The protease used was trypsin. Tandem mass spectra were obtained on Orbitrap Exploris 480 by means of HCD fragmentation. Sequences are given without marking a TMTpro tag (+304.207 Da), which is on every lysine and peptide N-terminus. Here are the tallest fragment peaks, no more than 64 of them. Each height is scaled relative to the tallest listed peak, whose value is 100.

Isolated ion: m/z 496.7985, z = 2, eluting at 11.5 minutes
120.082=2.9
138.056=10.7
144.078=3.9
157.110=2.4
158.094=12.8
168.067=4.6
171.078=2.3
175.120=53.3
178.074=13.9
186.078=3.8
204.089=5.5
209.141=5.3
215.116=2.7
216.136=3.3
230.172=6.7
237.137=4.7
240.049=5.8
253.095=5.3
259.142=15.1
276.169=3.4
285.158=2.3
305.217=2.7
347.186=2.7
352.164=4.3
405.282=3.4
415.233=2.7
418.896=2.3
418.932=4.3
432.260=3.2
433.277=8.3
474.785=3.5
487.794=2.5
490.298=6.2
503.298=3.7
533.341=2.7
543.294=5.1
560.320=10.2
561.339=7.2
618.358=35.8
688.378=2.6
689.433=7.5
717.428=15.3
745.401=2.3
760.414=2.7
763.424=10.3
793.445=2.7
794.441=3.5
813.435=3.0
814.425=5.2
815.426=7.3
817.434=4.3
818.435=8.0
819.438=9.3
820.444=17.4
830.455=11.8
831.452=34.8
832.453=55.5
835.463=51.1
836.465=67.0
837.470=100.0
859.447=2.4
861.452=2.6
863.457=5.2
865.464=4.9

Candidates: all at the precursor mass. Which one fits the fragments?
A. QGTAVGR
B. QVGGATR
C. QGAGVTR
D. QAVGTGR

C (QGAGVTR).

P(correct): 99%
Assigned peaks:
m/z 175.12: y1
m/z 276.17: y2
m/z 432.26: y4
m/z 503.30: y5
m/z 560.32: y6
m/z 433.28: b1
m/z 490.30: b2
m/z 561.34: b3
m/z 618.36: b4
m/z 717.43: b5
m/z 157.11: y1-H2O
m/z 158.09: y1-NH3
m/z 259.14: y2-NH3
m/z 415.23: y4-NH3
m/z 543.29: y6-NH3
m/z 405.28: a1
m/z 533.34: a3
m/z 689.43: a5
m/z 487.79: parent-H2O^2
m/z 285.16: int(GAGV)
m/z 305.22: cleaved tag